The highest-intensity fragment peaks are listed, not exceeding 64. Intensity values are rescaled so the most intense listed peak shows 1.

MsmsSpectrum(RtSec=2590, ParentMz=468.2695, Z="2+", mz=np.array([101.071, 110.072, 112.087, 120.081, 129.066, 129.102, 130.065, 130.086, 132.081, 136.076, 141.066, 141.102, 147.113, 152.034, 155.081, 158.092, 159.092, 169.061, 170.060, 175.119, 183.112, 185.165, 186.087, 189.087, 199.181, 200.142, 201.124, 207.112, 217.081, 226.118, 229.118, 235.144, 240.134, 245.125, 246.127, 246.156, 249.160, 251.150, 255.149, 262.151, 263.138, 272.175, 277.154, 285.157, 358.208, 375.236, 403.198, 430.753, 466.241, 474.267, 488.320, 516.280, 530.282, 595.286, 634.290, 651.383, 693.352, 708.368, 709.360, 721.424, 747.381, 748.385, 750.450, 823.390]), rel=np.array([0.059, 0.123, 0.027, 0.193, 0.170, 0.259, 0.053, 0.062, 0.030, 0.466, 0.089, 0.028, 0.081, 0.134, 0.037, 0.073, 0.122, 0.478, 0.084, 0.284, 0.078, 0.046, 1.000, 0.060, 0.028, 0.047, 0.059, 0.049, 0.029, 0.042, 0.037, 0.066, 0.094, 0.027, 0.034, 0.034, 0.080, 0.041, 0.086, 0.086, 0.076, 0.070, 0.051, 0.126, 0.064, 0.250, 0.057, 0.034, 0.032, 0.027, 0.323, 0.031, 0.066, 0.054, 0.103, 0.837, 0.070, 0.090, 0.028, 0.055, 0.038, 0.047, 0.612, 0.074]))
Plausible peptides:
1. GQVYILSR	very strong
PTMs: none; Calculated monoisotopic mass: 934.5236 Da; Error: +0.9 ppm; Matched intensity: 64%; Bonds covered: 6 of 7; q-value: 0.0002; Source protein: argininosuccinate synthase (ASS1, A0ABI7Y4R5)
Fragment annotation: 101.071 = immonium Q | 112.087 = immonium R-NH3 | 136.076 = immonium Y | 158.092 = a2 | 169.061 = b2-NH3 | 175.119 = y1 | 183.112 = internal-LS-H2O | 186.087 = b2 | 201.124 = internal-LS | 235.144 = internal-VY-CO | 245.125 = y2-NH3 | 249.160 = internal-YI-CO | 262.151 = y2 | 263.138 = internal-VY | 277.154 = internal-YI | 285.157 = b3 | 358.208 = y3-NH3 | 375.236 = y3 | 430.753 = y7-H2O 2+ | 488.320 = y4 | 651.383 = y5 | 750.450 = y6

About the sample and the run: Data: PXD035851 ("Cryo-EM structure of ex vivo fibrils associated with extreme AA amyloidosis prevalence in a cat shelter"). The analysed material came from Felis catus. Kidney amyloid fibrils extracted by collagenase digestion, Tris-EDTA homogenisation and water extraction; urea/DTT solubilised, alkylated, trypsin digested, C18 cleanup; nanoLC C18 70 min gradient, Q Exactive positive mode, top-10 HCD DDA. The sample: strain: domestic short hair; material: kidney; health: AA amyloidosis with renal failure; setting: animal shelter. Cleaved with trypsin. Instrument: Q Exactive; fragmentation: HCD.